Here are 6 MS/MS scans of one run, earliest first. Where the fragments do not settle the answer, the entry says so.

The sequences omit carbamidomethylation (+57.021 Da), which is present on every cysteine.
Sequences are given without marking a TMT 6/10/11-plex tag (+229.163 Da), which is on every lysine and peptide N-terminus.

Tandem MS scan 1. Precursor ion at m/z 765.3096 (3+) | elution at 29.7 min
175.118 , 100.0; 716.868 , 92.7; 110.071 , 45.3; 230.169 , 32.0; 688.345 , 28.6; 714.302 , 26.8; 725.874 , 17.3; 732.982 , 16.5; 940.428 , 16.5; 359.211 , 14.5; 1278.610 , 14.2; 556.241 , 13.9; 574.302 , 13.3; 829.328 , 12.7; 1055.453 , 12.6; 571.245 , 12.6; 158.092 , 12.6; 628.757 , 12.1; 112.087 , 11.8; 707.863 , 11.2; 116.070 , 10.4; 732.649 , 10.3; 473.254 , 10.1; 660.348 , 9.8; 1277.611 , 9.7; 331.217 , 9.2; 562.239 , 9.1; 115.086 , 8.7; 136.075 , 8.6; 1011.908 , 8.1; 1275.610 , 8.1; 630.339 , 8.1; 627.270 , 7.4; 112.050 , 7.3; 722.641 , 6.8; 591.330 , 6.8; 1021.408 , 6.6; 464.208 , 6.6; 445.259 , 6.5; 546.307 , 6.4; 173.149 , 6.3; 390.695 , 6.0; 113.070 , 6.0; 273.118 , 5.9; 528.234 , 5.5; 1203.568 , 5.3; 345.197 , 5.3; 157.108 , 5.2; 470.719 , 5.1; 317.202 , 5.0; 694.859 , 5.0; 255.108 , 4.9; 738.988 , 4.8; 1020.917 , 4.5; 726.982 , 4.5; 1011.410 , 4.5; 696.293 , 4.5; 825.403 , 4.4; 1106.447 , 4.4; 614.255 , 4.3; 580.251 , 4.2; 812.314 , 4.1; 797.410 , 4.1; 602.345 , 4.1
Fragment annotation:
175.118 y1 +R
464.208 y4 +SSD
627.270 y5 +Y
714.302 y6 +S
829.328 y7 +D
359.211 b1 +E
473.254 b2 +N
574.302 b3 +T
688.345 b4 +N
825.403 b5 +H
940.428 b6 +D
470.719 b6 2+
1055.453 b7 +D
528.234 b7 2+
157.108 y1-H2O
158.092 y1-NH3
273.118 y2-NH3
696.293 y6-H2O
571.245 y10-H3PO4 2+
628.757 y11-H3PO4 2+
1011.410 b16-H3PO4 2+
331.217 a1
445.259 a2
546.307 a3
660.348 a4
797.410 a5
732.649 p-H3PO4 3+
110.071 imm. H
112.087 imm. R-NH3
136.075 imm. Y
230.169 intact tag
732.982 p-H3PO4 3+ 13C
1011.908 b16-H3PO4 2+ 13C
Peptide call: ENTNHDDS[Phospho]SRDSYSSDR
Reliability: toss-up
Alternatives: ENTNHDDSS[Phospho]RDSYSSDR [toss-up]
Species: Homo sapiens; Neutral mass: 2292.907 Da

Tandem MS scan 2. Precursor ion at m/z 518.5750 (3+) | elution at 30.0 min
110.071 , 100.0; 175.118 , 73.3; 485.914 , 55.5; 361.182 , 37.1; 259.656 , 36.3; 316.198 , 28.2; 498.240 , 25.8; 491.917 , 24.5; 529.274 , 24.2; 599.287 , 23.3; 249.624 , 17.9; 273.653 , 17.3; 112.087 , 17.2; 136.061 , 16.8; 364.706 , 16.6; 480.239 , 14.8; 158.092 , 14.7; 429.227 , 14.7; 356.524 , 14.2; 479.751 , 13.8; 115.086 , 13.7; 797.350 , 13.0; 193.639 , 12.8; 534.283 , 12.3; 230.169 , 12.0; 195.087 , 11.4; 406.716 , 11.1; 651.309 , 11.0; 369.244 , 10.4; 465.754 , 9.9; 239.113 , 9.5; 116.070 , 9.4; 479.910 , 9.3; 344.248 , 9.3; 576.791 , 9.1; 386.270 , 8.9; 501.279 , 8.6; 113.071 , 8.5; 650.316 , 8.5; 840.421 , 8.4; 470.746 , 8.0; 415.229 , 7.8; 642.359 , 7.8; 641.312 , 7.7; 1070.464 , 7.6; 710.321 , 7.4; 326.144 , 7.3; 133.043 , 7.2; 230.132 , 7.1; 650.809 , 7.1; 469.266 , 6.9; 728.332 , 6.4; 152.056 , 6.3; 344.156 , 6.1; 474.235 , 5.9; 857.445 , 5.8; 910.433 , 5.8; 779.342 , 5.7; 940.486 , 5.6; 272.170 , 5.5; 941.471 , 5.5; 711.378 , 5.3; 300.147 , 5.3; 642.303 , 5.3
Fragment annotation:
175.118 y1 +R
361.182 y3 +GE
498.240 y4 +H
249.624 y4 2+
599.287 y5 +T
300.147 y5 2+
728.332 y6 +E
386.270 b1 +R
193.639 b1 2+
273.653 b2 2+ +C
158.092 y1-NH3
344.156 y3-NH3
710.321 y6-H2O
797.350 y7-H3PO4
910.433 y8-H3PO4
1070.464 y9-H3PO4
529.274 b2-NH3
642.359 b3-NH3
364.706 b4-H3PO4 2+
857.445 b5-H3PO4
429.227 b5-H3PO4 2+
479.751 b6-H3PO4 2+
576.791 b8-H3PO4 2+
641.312 b9-H3PO4 2+
485.914 p-H3PO4 3+
195.087 internal-HG
239.113 internal-TH
110.071 imm. H
112.087 imm. R-NH3
133.043 imm. C(cam)
230.169 intact tag
Peptide call: RCLS[Phospho]ETHGER
Reliability: near certain
Alternatives: none
Modified residues: phosphorylation on S4; Calculated mass: 1552.7020 Da; Species: Homo sapiens; Neutral mass: 1552.703 Da; Order taken from the database: L3-S4, G8-E9

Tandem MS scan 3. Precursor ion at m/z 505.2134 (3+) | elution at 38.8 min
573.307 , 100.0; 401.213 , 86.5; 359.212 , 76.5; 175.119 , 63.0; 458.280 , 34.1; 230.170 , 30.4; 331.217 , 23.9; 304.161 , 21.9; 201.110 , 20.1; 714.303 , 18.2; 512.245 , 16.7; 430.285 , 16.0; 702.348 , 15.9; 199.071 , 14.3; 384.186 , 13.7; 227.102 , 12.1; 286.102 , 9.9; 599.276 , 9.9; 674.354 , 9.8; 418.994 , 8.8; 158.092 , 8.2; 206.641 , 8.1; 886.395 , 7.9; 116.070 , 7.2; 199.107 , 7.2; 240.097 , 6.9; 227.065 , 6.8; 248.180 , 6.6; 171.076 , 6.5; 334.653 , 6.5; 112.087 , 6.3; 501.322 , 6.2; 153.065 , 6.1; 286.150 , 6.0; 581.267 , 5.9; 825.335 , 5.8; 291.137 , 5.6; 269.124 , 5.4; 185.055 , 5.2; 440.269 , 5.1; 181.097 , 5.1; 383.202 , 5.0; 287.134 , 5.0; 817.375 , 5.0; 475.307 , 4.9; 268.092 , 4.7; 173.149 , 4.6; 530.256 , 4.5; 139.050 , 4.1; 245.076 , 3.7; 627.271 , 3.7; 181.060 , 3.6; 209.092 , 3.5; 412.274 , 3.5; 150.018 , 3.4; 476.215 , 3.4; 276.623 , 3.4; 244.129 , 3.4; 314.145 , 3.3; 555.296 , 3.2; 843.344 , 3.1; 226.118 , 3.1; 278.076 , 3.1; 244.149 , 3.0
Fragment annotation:
175.119 y1 +R
304.161 y2 +E
401.213 y3 +P
201.110 y3 2+
530.256 y4 +E
359.212 b1 +E
458.280 b2 +V
573.307 b3 +D
702.348 b4 +E
817.375 b5 +D
158.092 y1-NH3
286.150 y2-H2O
287.134 y2-NH3
383.202 y3-H2O
384.186 y3-NH3
512.245 y4-H2O
599.276 y5-H3PO4
714.303 y6-H3PO4
843.344 y7-H3PO4
440.269 b2-H2O
555.296 b3-H2O
886.395 b6-H3PO4
331.217 a1
430.285 a2
674.354 a4
199.107 internal-EP-CO
209.092 internal-EP-H2O
227.065 internal-DE-H2O
227.102 internal-EP
245.076 internal-DE
112.087 imm. R-NH3
230.170 intact tag
Peptide call: EVDEDS[Phospho]EPER
Reliability: near certain
Alternatives: none
Modified residues: phosphorylation on S6; Calculated mass: 1512.6184 Da; Species: Homo sapiens; Neutral mass: 1512.618 Da; Order taken from the database: none

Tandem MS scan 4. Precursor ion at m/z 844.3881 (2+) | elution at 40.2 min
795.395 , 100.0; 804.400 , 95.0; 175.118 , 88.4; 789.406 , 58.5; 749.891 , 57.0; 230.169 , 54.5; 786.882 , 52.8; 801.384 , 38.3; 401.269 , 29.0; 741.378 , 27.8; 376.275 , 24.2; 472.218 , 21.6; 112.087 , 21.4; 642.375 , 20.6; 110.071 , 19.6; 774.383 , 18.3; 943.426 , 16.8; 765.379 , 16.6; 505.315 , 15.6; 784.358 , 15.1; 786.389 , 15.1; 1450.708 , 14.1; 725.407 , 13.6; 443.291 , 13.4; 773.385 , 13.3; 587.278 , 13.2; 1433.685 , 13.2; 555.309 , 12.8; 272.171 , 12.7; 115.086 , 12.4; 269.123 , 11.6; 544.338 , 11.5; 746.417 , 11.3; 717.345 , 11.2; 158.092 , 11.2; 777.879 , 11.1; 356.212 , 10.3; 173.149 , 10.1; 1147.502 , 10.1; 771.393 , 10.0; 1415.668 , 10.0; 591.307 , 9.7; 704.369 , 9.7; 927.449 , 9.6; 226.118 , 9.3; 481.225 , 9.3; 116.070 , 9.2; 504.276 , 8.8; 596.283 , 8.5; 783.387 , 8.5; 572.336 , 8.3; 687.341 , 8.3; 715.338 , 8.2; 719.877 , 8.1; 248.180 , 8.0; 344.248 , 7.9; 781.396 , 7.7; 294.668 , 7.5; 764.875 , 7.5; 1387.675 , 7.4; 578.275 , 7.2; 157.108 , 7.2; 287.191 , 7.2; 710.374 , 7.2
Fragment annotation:
175.118 y1 +R
504.276 y4 +SLE
591.307 y5 +S
789.406 y7 +PT
287.191 b1 +G
443.291 b2 +R
572.336 b3 +E
157.108 y1-H2O
158.092 y1-NH3
771.393 y7-H2O
1147.502 y10-H3PO4
555.309 b3-NH3
715.338 b4-NH3
801.384 b5-H3PO4
587.278 b9-H3PO4 2+
1415.668 b11-H3PO4
544.338 a3
795.395 p-H3PO4 2+
112.087 imm. R-NH3
230.169 intact tag
Peptide call: GRECS[Phospho]PTSSLER
Reliability: near certain
Alternatives: none
Modified residues: phosphorylation on S5; Calculated mass: 1686.7599 Da; Species: Homo sapiens; Neutral mass: 1686.762 Da; Order taken from the database: C4-S5, P6-T7, S9-E11

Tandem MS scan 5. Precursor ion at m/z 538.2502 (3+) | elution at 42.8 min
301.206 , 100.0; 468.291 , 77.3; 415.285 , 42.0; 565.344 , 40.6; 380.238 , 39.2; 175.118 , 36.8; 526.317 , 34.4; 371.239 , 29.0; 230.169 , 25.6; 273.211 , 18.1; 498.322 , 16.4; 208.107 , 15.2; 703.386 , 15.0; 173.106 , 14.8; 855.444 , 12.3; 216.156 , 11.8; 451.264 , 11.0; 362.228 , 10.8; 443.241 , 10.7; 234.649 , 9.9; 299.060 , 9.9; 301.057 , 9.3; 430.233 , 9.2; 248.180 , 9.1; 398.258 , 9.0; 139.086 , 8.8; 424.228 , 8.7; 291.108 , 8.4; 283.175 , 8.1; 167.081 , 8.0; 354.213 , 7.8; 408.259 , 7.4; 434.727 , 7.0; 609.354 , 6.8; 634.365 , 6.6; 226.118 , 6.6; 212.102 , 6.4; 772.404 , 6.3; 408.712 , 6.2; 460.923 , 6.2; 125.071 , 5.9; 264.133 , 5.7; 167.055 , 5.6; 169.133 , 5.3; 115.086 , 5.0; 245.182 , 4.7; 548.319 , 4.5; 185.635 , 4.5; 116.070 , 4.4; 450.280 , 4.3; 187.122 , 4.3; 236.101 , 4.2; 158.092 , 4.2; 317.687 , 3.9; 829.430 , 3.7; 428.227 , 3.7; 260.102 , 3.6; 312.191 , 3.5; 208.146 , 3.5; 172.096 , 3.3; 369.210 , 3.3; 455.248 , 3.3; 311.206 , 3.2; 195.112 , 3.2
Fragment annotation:
175.118 y1 +R
371.239 y3 +PV
468.291 y4 +P
234.649 y4 2+
565.344 y5 +P
283.175 y5 2+
301.206 b1 +A
398.258 b2 +P
526.317 b3 +Q
158.092 y1-NH3
354.213 y3-NH3
450.280 y4-H2O
451.264 y4-NH3
548.319 y5-NH3
634.365 y6-H3PO4
317.687 y6-H3PO4 2+
609.354 b4-H3PO4
273.211 a1
498.322 a3
195.112 internal-PP
226.118 internal-PQ
230.169 intact tag
Peptide call: APQT[Phospho]SSS[Phospho]PPPVR
Reliability: toss-up
Alternatives: APQTS[Phospho]SS[Phospho]PPPVR [long shot]; APQTSS[Phospho]S[Phospho]PPPVR [long shot]
Species: Homo sapiens; Neutral mass: 1611.729 Da

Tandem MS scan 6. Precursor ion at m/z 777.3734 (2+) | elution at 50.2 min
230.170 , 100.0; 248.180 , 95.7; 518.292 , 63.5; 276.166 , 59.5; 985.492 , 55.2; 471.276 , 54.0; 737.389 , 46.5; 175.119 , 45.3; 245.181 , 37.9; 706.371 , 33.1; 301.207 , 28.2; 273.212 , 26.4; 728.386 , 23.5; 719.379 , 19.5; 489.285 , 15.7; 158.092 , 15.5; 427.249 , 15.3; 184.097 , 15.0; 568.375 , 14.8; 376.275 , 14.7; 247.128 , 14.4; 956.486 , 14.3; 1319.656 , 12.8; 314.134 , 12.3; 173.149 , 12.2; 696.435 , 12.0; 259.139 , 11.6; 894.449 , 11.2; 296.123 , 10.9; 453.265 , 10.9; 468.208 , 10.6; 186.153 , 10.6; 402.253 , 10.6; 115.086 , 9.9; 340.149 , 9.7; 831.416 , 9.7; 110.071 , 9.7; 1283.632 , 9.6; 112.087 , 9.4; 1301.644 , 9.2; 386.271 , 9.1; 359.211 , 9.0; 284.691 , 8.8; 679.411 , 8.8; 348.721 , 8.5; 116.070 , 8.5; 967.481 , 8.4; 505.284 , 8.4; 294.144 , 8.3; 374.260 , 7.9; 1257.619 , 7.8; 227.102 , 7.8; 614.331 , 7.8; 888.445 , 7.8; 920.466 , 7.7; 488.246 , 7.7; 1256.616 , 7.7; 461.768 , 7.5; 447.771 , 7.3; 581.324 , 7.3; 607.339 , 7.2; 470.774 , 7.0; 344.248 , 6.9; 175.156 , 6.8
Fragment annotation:
175.119 y1 +R
276.166 y2 +T
518.292 y4 +LE
831.416 y7 +PTD
888.445 y8 +G
985.492 y9 +P
301.207 b1 +A
402.253 b2 +T
158.092 y1-NH3
259.139 y2-NH3
967.481 y9-H2O
471.276 b3-H3PO4
273.212 a1
374.260 a2
728.386 p-H3PO4 2+
296.123 internal-PTD-H2O
314.134 internal-PTD
468.208 internal-PGPTD
112.087 imm. R-NH3
230.170 intact tag
Peptide call: ATS[Phospho]PGPTDLETR
Reliability: near certain
Alternatives: none
Modified residues: phosphorylation on S3; Calculated mass: 1552.7337 Da; Species: Homo sapiens; Neutral mass: 1552.732 Da; Order taken from the database: P6-D8, L9-E10

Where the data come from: The biological material was derived from Homo sapiens. Digestion protease: trypsin. Acquisition was done on Q Exactive.